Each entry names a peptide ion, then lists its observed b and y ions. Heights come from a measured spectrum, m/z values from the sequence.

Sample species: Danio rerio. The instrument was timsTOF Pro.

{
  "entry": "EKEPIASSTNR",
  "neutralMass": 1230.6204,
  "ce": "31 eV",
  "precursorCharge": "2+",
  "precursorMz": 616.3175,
  "peakList": {"258.145": [35, "b2"],"387.187": [24, "b3"],"390.210": [13, "y3"],"477.242": [27, "y4"],"484.240": [17, "b4"],"564.274": [25, "y5"],"597.324": [33, "b5"],"635.311": [41, "y6"],"668.361": [8, "b6"],"748.395": [26, "y7"],"755.393": [17, "b7"],"842.425": [16, "b8"],"845.448": [100, "y8"],"974.490": [22, "y9"]}
}

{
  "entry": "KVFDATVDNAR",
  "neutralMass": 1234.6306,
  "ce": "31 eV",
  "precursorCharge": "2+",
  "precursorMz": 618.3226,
  "peakList": {"360.199": [100, "y3"],"375.239": [49, "b3"],"475.226": [45, "y4"],"490.266": [64, "b4"],"561.303": [10, "b5"],"574.294": [40, "y5"],"662.351": [56, "b6"],"675.342": [86, "y6"],"746.379": [98, "y7"],"861.406": [66, "y8"],"876.446": [27, "b8"],"1008.474": [100, "y9"],"1107.543": [22, "y10"]}
}

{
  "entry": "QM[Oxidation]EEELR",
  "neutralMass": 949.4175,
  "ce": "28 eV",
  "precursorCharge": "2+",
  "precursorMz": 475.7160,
  "peakList": {"288.203": [100, "y2"],"417.246": [68, "y3"],"546.288": [52, "y4"],"675.331": [63, "y5"],"822.366": [12, "y6"]}
}

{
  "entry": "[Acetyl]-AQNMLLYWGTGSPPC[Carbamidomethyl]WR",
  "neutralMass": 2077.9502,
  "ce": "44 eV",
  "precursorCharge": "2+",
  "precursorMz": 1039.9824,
  "peakList": {"242.114": [14, "b2"],"356.156": [74, "b3"],"361.198": [7, "y2"],"487.197": [100, "b4"],"521.229": [11, "y3"],"600.281": [25, "b5"],"618.282": [22, "y4"],"713.365": [24, "b6"],"715.334": [8, "y5"],"802.366": [10, "y6"],"859.388": [33, "y7"],"876.428": [13, "b7"],"960.436": [6, "y8"],"1017.457": [6, "y9"],"1062.508": [10, "b8"],"1119.529": [14, "b9"],"1203.536": [12, "y10"],"1220.577": [3, "b10"],"1366.600": [7, "y11"],"1479.684": [6, "y12"]}
}

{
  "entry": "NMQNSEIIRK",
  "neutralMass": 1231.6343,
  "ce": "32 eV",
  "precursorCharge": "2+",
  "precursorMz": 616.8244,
  "peakList": {"246.091": [11, "b2"],"303.214": [57, "y2"],"374.149": [100, "b3"],"416.298": [25, "y3"],"529.382": [58, "y4"],"658.425": [22, "y5"],"745.457": [43, "y6"],"817.351": [33, "b7"],"859.500": [31, "y7"],"987.558": [25, "y8"],"1086.536": [13, "b9"],"1118.599": [26, "y9"]}
}

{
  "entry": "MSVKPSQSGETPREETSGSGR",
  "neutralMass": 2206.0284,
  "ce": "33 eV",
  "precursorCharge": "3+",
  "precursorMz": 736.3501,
  "peakList": {"446.243": [100, "b4"],"543.296": [21, "b5"],"566.769": [54, "b11(2+)"],"588.784": [67, "y11(2+)"],"630.328": [81, "b6"],"725.332": [33, "y14(2+)"],"872.912": [67, "b16(2+)"],"881.404": [74, "y17(2+)"],"945.451": [18, "y18(2+)"],"1038.501": [16, "y20(2+)"]}
}

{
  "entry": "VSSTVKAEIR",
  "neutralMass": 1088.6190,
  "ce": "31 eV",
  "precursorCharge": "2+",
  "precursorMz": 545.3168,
  "peakList": {"288.203": [43, "y2"],"375.187": [10, "b4"],"417.246": [10, "y3"],"488.283": [100, "y4"],"602.351": [33, "b6"],"616.378": [58, "y5"],"673.388": [7, "b7"],"816.494": [24, "y7"],"903.526": [17, "y8"],"990.558": [16, "y9"]}
}

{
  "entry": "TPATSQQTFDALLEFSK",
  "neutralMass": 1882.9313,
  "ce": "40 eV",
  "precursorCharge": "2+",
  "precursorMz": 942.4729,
  "peakList": {"234.145": [100, "y2"],"371.193": [15, "b4"],"381.213": [57, "y3"],"510.256": [15, "y4"],"586.283": [18, "b6"],"623.340": [43, "y5"],"714.342": [77, "b7"],"736.424": [52, "y6"],"807.461": [34, "y7"],"815.389": [30, "b8"],"922.488": [15, "y8"],"1069.556": [15, "y9"],"1077.485": [75, "b10"],"1170.604": [69, "y10"],"1261.606": [31, "b12"]}
}

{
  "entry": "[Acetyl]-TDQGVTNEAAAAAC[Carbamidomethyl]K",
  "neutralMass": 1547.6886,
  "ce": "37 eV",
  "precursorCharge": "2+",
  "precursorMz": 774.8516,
  "peakList": {"259.092": [19, "b2"],"307.143": [33, "y2"],"378.181": [28, "y3"],"387.151": [36, "b3"],"444.173": [100, "b4"],"449.218": [42, "y4"],"520.255": [92, "y5"],"543.241": [41, "b5"],"591.292": [21, "y6"],"644.289": [10, "b6"],"662.329": [29, "y7"],"758.332": [14, "b7"],"791.372": [13, "y8"],"887.374": [14, "b8"],"905.415": [14, "y9"],"958.411": [5, "b9"],"1006.462": [12, "y10"],"1100.485": [28, "b11"],"1105.531": [14, "y11"],"1162.552": [20, "y12"],"1242.560": [5, "b13"]}
}

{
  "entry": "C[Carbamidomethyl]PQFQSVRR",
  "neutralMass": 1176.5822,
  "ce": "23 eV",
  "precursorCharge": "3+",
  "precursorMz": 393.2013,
  "peakList": {"323.193": [24, "y5(2+)"],"331.220": [23, "y2"],"386.149": [6, "b3"],"396.727": [23, "y6(2+)"],"430.288": [20, "y3"],"460.757": [100, "y7(2+)"],"502.243": [11, "b8(2+)"],"509.283": [91, "y8(2+)"],"517.320": [20, "y4"],"645.379": [32, "y5"],"792.448": [19, "y6"],"920.506": [5, "y7"]}
}